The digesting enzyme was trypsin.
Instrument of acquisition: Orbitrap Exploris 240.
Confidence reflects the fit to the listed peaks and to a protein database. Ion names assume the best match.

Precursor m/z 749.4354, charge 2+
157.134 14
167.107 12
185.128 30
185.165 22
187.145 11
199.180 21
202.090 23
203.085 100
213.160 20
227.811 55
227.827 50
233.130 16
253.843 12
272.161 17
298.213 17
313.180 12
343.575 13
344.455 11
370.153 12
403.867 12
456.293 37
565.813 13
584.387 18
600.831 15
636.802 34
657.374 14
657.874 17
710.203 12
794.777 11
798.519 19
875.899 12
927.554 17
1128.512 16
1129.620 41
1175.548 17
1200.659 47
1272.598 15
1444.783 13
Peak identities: {"y4": 456.293, "y5 +K": 584.387, "y7 +TL": 798.519, "y8 +E": 927.554, "y10 +SD": 1129.620, "y11 +A": 1200.659, "y11^2": 600.831, "y12^2 +I": 657.374, "b2 +AL": 185.128, "b3 +I": 298.213, "a2": 157.134, "internal-IAS": 272.161, "y12^2 isotope": 657.874}
Leading candidate: ALIASDETLKPALR (confidence 99%)
Elemental formula: C66H116N18O21
Mass error: +0.0 ppm
Matched intensity: 36%
Cleavages seen: 7 of 13
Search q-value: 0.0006
Precursor neutral mass: 1496.856 Da
Order taken from the database: A1-L2, S5-D6, T8-L9, P11-R14